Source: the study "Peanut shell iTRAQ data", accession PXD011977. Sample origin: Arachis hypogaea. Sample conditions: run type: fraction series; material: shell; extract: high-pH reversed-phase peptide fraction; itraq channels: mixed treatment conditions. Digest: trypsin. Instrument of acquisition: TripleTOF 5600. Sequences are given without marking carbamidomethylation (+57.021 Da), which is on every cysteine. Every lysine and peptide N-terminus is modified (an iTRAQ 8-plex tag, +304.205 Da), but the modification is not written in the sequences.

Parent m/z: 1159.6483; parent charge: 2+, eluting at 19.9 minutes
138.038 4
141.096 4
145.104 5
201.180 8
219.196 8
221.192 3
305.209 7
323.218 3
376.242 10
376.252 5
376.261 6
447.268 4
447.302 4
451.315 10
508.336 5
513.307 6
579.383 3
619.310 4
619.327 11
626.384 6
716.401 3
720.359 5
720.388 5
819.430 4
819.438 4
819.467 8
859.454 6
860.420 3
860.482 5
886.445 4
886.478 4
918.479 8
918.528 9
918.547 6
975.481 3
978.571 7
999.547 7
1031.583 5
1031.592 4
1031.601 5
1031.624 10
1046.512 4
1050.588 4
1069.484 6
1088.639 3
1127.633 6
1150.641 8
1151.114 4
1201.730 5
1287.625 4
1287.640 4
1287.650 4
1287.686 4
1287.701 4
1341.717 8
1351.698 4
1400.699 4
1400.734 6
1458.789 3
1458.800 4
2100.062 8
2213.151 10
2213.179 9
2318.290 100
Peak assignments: whole tag 305.209; b1 376.252; y1 451.315; b2 513.307; y2 579.383; b3 626.384; b5 886.478; y7 978.571; b6 999.547; b7 1127.633; precursor-H2O^2 1150.641; precursor 2318.290
Assignment: AHIMEIQVNGGTIAQK, 0.60 / AHLMEIQVNGGTIAQK, 0.25
I/L variants: identical fragment masses.
Precursor neutral mass: 2317.282 Da